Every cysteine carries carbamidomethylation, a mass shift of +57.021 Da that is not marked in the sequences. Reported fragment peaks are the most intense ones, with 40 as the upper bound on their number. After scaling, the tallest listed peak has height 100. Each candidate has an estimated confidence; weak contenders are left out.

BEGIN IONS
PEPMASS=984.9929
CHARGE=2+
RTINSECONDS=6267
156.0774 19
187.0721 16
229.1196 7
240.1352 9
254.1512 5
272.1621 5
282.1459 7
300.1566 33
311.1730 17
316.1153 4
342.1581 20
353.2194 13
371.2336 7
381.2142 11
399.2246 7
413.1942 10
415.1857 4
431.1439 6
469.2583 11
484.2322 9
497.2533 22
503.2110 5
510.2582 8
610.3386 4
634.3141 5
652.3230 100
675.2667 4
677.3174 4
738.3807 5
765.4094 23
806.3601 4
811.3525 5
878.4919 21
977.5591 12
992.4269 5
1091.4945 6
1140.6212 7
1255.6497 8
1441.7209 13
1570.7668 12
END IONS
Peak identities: y1 +H = 156.0774; y2 +W = 342.1581; y3 +A = 413.1942; y4 +A = 484.2322; y6 +PA = 652.3230; y7 +L = 765.4094; y8 +L = 878.4919; y9 +V = 977.5591; y10 +Y = 1140.6212; y11 +D = 1255.6497; y13 +GE = 1441.7209; y14 +E = 1570.7668; b2 +EG = 187.0721; b3 +L = 300.1566; b4 +V = 399.2246; b9 = 992.4269; b10 +V = 1091.4945; b3-H2O = 282.1459; b4-H2O = 381.2142; b5-H2O = 510.2582; b8-H2O = 811.3525; a3 = 272.1621; a4 = 371.2336; int(VE) = 229.1196; int(PAA) = 240.1352; int(PAAA) = 311.1730; int(EGE) = 316.1153; int(LPAA) = 353.2194; int(VEGE) = 415.1857; int(EGED) = 431.1439; int(PAAAW) = 497.2533
Interpretation: EGLVEGEDYVLLPAAAWH (99%)
Mods: none
Chemical formula: C91H133N21O28
Calculated monoisotopic mass: 1967.9629 Da
Bonds covered: 14 of 17
Protein match: Ubiquitin carboxyl-terminal hydrolase 11 (USP11, P51784)
Residues: 147-164
Observed mass: 1967.971 Da
Order not shown by the fragments: E1-G2, G6-E7, P13-A14

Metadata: Species sampled: Homo sapiens. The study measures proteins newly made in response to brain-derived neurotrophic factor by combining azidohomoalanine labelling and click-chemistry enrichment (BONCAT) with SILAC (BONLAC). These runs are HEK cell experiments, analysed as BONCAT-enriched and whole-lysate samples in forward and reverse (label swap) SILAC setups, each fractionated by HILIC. Conditions of this sample: material: cultured cells; fraction: HILIC fraction 07. The data were collected using HCD fragmentation.